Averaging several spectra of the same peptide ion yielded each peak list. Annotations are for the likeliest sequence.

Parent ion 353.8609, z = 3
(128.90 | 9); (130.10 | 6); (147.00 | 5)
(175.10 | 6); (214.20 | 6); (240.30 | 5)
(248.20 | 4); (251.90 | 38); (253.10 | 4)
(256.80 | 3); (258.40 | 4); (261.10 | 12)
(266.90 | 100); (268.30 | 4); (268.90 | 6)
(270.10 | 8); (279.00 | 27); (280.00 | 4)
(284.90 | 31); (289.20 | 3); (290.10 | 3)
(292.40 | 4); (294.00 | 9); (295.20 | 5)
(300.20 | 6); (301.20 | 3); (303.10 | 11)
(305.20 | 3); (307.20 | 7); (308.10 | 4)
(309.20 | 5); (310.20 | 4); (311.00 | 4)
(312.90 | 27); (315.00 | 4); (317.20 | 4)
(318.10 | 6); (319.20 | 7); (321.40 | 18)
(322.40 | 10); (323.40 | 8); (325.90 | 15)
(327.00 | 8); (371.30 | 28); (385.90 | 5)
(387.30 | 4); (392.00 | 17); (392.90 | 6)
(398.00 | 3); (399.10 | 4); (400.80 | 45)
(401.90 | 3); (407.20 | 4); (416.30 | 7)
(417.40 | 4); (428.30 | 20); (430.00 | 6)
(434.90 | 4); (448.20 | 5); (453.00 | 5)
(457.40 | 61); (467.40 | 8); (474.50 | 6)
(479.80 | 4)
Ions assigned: {"251.90": "y4++", "261.10": "y2+", "279.00": "b5++", "371.30": "b3+", "428.30": "b4+", "457.40": "b8++"}
Candidate: KEIGELENK
Conf.: 0.80
Other possibilities: none

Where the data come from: Biological source: Escherichia coli. Fragmented by CID. Low-resolution MS/MS; allow 0.5 m/z on fragment masses.